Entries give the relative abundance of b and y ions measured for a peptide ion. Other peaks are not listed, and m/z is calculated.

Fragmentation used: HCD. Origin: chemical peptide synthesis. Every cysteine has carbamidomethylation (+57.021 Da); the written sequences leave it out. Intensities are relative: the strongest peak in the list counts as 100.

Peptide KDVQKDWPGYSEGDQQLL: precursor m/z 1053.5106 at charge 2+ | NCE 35
132.102 28 y1
244.129 43 b2
245.186 27 y2
343.198 39 b3
373.245 10 y3
471.256 47 b4
599.351 72 b5
652.817 8 b11++
714.378 59 b6
717.338 9 b12++
745.849 5 b13++
802.394 4 y7
803.363 32 b14++
867.392 19 b15++
900.457 100 b7
931.421 12 b16++
931.950 5 y16++
987.963 4 b17++
997.510 10 b8
1054.532 11 b9
1206.564 25 y11
1217.595 22 b10
1304.627 9 b11
1433.670 4 b12

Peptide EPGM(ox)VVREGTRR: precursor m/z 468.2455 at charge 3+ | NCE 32
166.114 2 y2++
175.119 55 y1
216.638 1 y3++
227.103 4 b2
245.148 100 y4++
309.670 4 y5++
331.220 1 y2
387.720 19 y6++
437.254 48 y7++
486.789 46 y8++
489.289 5 y4
560.306 10 y9++
588.817 52 y10++
614.809 16 b11++
618.332 4 y5
637.343 15 y11++
914.440 2 b8

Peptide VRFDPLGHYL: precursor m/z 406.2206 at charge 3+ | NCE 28
132.102 4 y1
202.126 1 b3++
256.177 15 b2
259.640 9 b4++
295.165 6 y2
308.166 17 b5++
350.195 4 y6++
403.245 7 b3
432.224 7 y3
489.246 22 y4
518.272 100 b4
602.330 8 y5
615.325 37 b5
699.382 4 y6
728.409 1 b6
785.430 2 b7

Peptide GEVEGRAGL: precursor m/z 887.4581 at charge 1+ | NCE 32
187.071 9 b2
286.140 18 b3
415.182 11 b4
416.262 7 y4
473.283 100 y5
602.326 6 y6
628.305 44 b6
699.342 10 b7
701.394 69 y7

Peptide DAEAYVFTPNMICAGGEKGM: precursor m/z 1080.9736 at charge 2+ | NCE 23
187.071 4 b2
316.114 17 b3
335.175 7 y3
387.151 49 b4
464.217 3 y4
521.239 5 y5
550.214 78 b5
578.260 17 y6
632.778 3 y12++
649.283 94 b6
649.297 94 y7
683.302 3 y13++
756.836 5 y14++
796.351 41 b7
806.370 6 y15++
809.328 31 y8
887.902 14 y16++
897.399 57 b8
922.412 10 y9
923.420 8 y17++
987.942 3 y18++
1053.453 5 y10
1167.495 3 y11
1239.535 2 b11
1264.548 100 y12
1352.619 4 b12
1365.596 41 y13
1512.650 32 b13
1512.664 32 y14
1611.733 5 y15

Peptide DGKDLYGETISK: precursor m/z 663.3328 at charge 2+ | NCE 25
147.113 10 y1
234.145 36 y2
301.151 18 b3
347.229 7 y3
416.178 36 b4
448.277 18 y4
490.222 3 b9++
529.262 43 b5
546.764 1 b10++
577.309 38 y10++
577.319 38 y5
590.280 3 b11++
605.819 100 y11++
634.341 63 y6
692.325 26 b6
749.346 2 b7
797.404 74 y7
878.389 12 b8
910.488 38 y8
979.437 8 b9
1025.515 84 y9
1092.521 16 b10
1153.610 1 y10
1179.553 7 b11

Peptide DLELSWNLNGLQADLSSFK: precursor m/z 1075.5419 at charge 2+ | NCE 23
147.113 14 y1
229.118 35 b2
294.181 15 y2
358.161 91 b3
381.213 31 y3
468.245 45 y4
471.245 44 b4
558.277 42 b5
581.329 30 y5
696.356 36 y6
744.356 15 b6
767.393 59 y7
796.907 9 y14++
840.423 23 y15++
858.399 13 b7
895.452 56 y8
896.965 30 y16++
961.486 19 y17++
971.483 49 b8
1008.536 25 y9
1065.557 80 y10
1179.600 100 y11
1255.632 14 b11
1292.684 46 y12
1406.727 85 y13
1592.807 27 y14
1679.839 30 y15

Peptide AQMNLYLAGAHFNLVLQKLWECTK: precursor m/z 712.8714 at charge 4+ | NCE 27
147.113 10 y1
200.103 100 b2
331.143 15 b3
408.191 6 y3
537.234 5 y4
546.779 6 y8++
558.270 5 b5
648.677 10 y16+++
710.051 30 y18+++
723.313 12 y5
764.405 39 y19+++
766.419 6 y12++
802.100 28 y20+++
834.418 7 b7
836.397 16 y6
839.953 5 y13++
840.114 37 y21+++
883.794 92 y22+++
908.482 17 y14++
964.492 13 y7
972.512 24 y16++
1008.030 38 y17++
1064.572 26 y18++
1146.104 17 y19++
1202.646 6 y20++
1205.635 9 y9

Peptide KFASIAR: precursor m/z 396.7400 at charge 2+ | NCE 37
175.119 81 y1
246.156 10 y2
276.171 2 b2
347.208 2 b3
359.240 8 y3
446.272 26 y4
517.309 100 y5
664.378 96 y6

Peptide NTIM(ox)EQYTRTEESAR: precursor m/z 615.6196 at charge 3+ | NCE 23
175.119 2 y1
216.098 25 b2
329.182 6 b3
424.715 2 y7++
475.239 7 y8++
476.217 4 b4
556.770 8 y9++
620.799 11 y10++
685.321 33 y11++
692.314 1 b11++
692.321 1 y6
758.838 100 y12++
815.380 92 y13++
865.904 4 y14++

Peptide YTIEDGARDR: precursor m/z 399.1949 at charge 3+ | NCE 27
175.119 10 y1
265.118 7 b2
287.656 41 y5++
290.146 1 y2
345.170 12 y6++
409.691 27 y7++
466.233 100 y8++
511.233 1 b9++
516.757 86 y9++
574.306 1 y5
689.333 1 y6
818.375 1 y7
931.459 1 y8

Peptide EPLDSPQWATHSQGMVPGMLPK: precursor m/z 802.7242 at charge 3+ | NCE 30
147.113 16 y1
227.103 5 b2
244.166 100 y2
321.686 3 y6++
357.250 13 y3
545.312 9 y5
641.326 21 y12++
642.364 67 y6
691.850 5 y13++
727.368 18 y14++
741.433 9 y7
820.408 27 y15++
929.495 18 y9
932.964 46 y17++
976.479 21 y18++
1033.993 18 y19++
1057.553 9 y10
1144.585 16 y11
1281.644 8 y12
1382.692 5 y13

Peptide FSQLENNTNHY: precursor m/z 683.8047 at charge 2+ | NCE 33
182.081 4 y1
235.108 28 b2
319.140 81 y2
363.166 37 b3
433.183 33 y3
476.250 8 b4
502.725 3 y8++
534.231 30 y4
648.274 35 y5
762.317 81 y6
891.359 98 y7
934.427 4 b8
1004.443 100 y8
1132.502 10 y9
1219.534 19 y10